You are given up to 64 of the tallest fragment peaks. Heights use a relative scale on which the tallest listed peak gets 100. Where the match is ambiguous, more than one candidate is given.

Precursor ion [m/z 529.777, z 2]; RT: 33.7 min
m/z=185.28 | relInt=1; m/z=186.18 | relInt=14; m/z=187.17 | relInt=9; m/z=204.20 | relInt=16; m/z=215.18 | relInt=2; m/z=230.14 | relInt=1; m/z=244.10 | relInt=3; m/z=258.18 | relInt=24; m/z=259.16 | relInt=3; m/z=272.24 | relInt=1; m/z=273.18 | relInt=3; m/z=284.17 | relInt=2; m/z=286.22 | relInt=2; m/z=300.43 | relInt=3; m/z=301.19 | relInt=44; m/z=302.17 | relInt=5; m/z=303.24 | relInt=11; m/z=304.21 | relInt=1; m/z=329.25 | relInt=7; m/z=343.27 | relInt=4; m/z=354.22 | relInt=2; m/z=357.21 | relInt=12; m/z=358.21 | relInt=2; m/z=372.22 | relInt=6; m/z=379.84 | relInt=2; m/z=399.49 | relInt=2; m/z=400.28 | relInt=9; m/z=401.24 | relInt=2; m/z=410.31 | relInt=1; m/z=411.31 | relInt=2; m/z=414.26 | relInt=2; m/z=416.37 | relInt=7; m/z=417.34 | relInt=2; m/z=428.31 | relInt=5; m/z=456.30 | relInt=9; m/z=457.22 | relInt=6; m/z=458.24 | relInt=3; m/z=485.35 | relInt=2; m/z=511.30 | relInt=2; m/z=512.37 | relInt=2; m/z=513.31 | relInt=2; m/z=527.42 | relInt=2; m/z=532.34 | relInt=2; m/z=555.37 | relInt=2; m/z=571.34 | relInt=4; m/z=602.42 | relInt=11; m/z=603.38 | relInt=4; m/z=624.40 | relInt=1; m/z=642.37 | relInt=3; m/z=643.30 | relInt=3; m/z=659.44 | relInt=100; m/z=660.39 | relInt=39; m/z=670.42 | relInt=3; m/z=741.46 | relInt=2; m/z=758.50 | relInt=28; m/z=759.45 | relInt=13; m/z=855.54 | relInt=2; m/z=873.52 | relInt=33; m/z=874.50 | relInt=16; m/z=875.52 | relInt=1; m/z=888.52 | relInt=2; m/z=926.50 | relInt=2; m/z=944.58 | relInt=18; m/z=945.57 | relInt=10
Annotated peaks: 204.20 [y2 +GK], 303.24 [y3 +V], 416.37 [y4 +L], 602.42 [y6 +AD], 659.44 [y7 +G], 758.50 [y8 +V], 379.84 [y8++], 873.52 [y9 +D], 944.58 [y10 +A], 186.18 [b2 +(carb)-AA], 301.19 [b3 +D], 400.28 [b4 +V], 457.22 [b5 +G], 643.30 [b7 +AD], 513.31 [y5-H2O], 642.37 [y7-NH3], 273.18 [a3], 372.22 [a4], 401.24 [b4 isotope], 417.34 [y4 isotope], 603.38 [y6 isotope], 660.39 [y7 isotope], 759.45 [y8 isotope], 874.50 [y9 isotope], 945.57 [y10 isotope]
Best candidate: (carb)-AADVGADLVGK - 0.85
Modified residues: carbamylation on the N-terminus
Matched intensity: 74%
Backbone bonds with an ion: 8 of 10
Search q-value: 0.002
Precursor neutral mass: 1057.539 Da

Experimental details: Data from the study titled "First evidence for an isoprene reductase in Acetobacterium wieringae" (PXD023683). The sample: organism: enrichment culture (Acetobacterium wieringae and Comamonas sp.); material: cells; medium: H2/bicarbonate minimal medium; treatment: no isoprene; time: 10 days. The peptides come from proteins digested with trypsin. Which instrument and fragmentation? Orbitrap Fusion Lumos and HCD. Fragment m/z values are accurate only to about 0.5.